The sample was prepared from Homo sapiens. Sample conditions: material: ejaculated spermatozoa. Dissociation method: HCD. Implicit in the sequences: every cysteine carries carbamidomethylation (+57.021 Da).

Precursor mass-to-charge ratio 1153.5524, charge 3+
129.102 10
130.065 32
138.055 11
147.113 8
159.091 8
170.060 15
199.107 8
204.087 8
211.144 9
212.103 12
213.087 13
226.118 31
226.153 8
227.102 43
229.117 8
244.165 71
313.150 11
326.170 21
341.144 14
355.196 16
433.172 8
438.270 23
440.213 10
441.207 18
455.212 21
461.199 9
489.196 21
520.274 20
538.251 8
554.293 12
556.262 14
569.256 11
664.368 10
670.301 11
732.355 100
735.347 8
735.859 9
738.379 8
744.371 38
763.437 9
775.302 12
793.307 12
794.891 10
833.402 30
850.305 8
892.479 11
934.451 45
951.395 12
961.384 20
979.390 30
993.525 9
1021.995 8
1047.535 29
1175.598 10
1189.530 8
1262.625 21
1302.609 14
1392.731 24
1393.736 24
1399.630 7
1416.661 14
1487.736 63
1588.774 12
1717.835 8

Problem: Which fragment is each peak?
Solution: 147.11: y1 +K, 244.17: y2 +P, 520.27: y4 +FE, 732.36: y6 +PD, 833.40: y7 +T, 934.45: y8 +T, 1047.54: y9 +L, 1175.60: y10 +Q, 1262.63: y11 +S, 1487.74: y13 +PQ, 744.37: y13^2+, 1588.77: y14 +T, 794.89: y14^2+, 1717.84: y15 +E, 1022.00: y18^2+ +PEV, 433.17: b4, 793.31: b7 +SSW, 979.39: b8 +W, 1189.53: b10 +PL, 1302.61: b11 +L, 1416.66: b12 +N, 129.10: y1-18, 226.15: y2-18, 355.20: y3-18, 735.86: y13-17^2+, 775.30: b7-18, 961.38: b8-18, 1399.63: b12-17, 951.40: a8, 199.11: int TP, 211.14: int PL, 212.10: int NP, 213.09: int PD, 226.12: int PQ, 227.10: int PE, 229.12: int EV, 313.15: int PQS, 326.17: int PEV, 341.14: int NPE, 438.27: int PLLN, 440.21: int NPEV, 441.21: int PQSQ, 455.21: int PEVE, 461.20: int TPDF, 489.20: int PDFE, 554.29: int PQSQL, 556.26: int PEVET, 664.37: int PLLNPE, 159.09: Imm-W

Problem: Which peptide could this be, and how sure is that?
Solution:
* YGPDSSWWPLLNPEVETPQSQLTTPDFEPK 99%

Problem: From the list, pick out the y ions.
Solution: y1, y2, y4, y6, y7, y8, y9, y10, y11, y13, y14, y15 and y18.

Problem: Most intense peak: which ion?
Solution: The m/z 732.355 peak is y6, meaning the last 6 residues (PDFEPK), charge 1+.